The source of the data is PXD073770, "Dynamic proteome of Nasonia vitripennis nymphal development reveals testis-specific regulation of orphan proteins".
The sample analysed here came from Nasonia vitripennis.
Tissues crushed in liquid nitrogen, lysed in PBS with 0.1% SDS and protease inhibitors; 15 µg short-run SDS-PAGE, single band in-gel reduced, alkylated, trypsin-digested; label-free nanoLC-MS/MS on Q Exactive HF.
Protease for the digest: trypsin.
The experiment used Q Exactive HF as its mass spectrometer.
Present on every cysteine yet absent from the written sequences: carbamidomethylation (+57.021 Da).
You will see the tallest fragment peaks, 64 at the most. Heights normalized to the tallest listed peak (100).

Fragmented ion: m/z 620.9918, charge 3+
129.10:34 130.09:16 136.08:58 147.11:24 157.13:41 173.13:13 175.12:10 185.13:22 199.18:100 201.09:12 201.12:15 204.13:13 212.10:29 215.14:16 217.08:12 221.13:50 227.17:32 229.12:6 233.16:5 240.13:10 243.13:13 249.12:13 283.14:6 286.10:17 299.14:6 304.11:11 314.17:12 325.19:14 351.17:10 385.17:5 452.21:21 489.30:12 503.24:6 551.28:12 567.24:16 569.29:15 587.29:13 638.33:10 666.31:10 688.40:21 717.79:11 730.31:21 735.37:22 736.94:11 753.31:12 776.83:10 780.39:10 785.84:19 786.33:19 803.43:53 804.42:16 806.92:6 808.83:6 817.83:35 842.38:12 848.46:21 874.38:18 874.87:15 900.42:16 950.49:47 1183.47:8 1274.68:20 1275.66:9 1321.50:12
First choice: ALSESVPNIFDAQTIQK [strong]
Elemental formula: C82H133N21O28
Monoisotopic mass: 1859.9629 Da
Precursor error: -5.0 ppm
Explained intensity: 30%
Cleavages seen: 7 of 16
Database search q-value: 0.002
From protein: 26S proteasome non-ATPase regulatory subunit 5 (100121384, A0A7M7G656)
Protein positions: 464-480
Order not shown by the fragments: A1-L2, S3-V6, P7-I9, A12-Q13, T14-Q16
Fragment ions:
mz,ion
147.11,y1
489.30,y4
688.40,y6
803.43,y7
950.49,y8
1274.68,y11
185.13,b2
129.10,y1-H2O
130.09,y1-NH3
569.29,b6-H2O
780.39,b8-H2O
157.13,a2
286.10,internal SES-H2O
304.11,internal SES
325.19,internal PNI